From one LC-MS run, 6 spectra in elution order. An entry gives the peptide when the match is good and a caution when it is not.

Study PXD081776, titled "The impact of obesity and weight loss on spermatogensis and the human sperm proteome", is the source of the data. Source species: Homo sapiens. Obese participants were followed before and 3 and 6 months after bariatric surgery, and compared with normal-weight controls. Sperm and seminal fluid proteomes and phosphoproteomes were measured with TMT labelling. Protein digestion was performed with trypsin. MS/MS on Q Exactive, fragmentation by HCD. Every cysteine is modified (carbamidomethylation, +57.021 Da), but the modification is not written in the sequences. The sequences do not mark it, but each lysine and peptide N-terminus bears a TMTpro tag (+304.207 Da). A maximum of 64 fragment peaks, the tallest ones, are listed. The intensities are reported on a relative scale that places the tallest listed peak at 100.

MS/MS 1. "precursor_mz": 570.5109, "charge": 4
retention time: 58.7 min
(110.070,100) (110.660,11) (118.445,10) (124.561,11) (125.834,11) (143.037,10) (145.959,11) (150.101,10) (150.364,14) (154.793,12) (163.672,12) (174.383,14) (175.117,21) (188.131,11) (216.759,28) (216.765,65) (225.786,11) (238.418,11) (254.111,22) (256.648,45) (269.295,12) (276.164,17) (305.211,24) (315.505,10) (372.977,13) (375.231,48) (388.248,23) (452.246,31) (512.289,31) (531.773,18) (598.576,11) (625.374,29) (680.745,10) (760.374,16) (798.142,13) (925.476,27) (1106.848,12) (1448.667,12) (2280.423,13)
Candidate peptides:
#1 M(+15.99)STDS(+79.97)PPTHGQDIHVTR - more likely than not
#2 M(+15.99)S(+79.97)TDSPPTHGQDIHVTR - less likely
#3 M(+15.99)ST(+79.97)DSPPTHGQDIHVTR - less likely
The site of the modification is ambiguous.
Annotated peaks (top candidate):
175.117 y1 +R
276.164 y2 +T
375.231 y3 +V
512.289 y4 +H
256.648 y4++
625.374 y5 +I
925.476 y8 +GQD
531.773 y9++ +H
452.246 b1 +M(+15.99)
110.070 Imm-H
305.211 intact tag

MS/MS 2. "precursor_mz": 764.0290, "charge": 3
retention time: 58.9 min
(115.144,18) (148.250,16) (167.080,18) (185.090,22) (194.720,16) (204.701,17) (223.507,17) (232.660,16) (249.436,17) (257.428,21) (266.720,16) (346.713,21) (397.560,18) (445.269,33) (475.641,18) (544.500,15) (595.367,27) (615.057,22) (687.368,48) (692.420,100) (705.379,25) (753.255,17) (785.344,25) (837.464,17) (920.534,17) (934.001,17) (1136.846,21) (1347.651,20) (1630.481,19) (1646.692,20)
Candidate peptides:
#1 GT(+79.97)QNPSQDQGNSPSGK - highly likely
Monoisotopic mass: 2289.0884 Da
Annotated peaks:
595.367 y3 +SGK
692.420 y4 +P
346.713 y4++
785.344 b4
445.269 b2-H3PO4
687.368 b4-H3PO4

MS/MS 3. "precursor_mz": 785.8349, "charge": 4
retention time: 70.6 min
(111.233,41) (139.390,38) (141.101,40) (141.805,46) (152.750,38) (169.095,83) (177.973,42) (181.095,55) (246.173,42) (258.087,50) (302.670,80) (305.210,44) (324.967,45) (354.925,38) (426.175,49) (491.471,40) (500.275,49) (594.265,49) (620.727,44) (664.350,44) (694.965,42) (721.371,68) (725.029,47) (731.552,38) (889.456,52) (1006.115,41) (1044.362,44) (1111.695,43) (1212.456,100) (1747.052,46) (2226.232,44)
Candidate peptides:
#1 GSSQGPAPCPAPAPT(+79.97)PAPASSSSCCGSGR - about even
Annotated peaks:
1212.456 y12
664.350 b4
721.371 b5 +G
889.456 b7 +PA

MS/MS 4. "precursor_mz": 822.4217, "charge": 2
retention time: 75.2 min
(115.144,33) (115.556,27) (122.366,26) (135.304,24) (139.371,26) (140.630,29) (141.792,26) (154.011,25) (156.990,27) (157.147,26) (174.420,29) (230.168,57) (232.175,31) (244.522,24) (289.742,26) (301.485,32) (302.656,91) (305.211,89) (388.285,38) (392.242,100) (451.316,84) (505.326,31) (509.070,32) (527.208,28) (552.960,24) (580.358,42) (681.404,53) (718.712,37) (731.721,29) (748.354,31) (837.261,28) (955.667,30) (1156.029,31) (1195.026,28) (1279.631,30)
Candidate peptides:
#1 SIY(+79.97)SQTEK - highly likely
#2 SIYS(+79.97)QTEK - less likely
The site of the modification is ambiguous.
Monoisotopic mass: 1642.8464 Da
Annotated peaks (top candidate):
451.316 y1 +K
580.358 y2 +E
681.404 y3 +T
392.242 b1 +S
505.326 b2 +I
748.354 b3 +Y(+79.97)
305.211 intact tag

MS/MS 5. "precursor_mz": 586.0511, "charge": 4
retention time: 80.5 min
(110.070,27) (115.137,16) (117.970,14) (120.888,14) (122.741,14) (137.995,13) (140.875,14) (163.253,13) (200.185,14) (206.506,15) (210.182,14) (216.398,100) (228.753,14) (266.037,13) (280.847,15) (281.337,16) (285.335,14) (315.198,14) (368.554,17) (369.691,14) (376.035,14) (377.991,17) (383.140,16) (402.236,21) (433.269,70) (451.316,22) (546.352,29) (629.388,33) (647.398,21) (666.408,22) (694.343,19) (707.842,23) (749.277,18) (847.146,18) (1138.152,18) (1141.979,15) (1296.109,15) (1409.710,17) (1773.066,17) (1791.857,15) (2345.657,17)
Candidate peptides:
#1 QITIPS(+79.97)QEQEHSQK - more likely than not
#2 QIT(+79.97)IPSQEQEHSQK - less likely
The site of the modification is ambiguous.
Annotated peaks (top candidate):
451.316 y1 +K
666.408 y3 +SQ
402.236 y4++ +H
433.269 b1 +Q
546.352 b2 +I
647.398 b3 +T
629.388 b3-H2O
110.070 Imm-H

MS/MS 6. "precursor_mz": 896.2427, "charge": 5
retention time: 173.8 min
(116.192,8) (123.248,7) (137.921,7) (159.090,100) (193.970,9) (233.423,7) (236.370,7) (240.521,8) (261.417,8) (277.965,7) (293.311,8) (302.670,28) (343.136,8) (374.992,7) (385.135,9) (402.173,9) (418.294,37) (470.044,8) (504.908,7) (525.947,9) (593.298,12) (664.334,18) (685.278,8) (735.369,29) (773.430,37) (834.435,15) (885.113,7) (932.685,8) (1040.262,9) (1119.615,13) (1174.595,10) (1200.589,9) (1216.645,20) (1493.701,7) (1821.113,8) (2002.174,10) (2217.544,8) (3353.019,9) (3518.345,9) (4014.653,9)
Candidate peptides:
#1 LPEEWSQWLGGSSWPGYVRPLPPAAIES(+79.97)PAVAAPAYSR - about even
Annotated peaks:
593.298 y5
664.334 y6 +A
735.369 y7 +A
834.435 y8 +V
418.294 b1 +L
773.430 b4 +PEE
1174.595 b7 +WSQ
1200.589 y12-H3PO4
1216.645 y24-H3PO4++
402.173 WSQ internal
159.090 Imm-W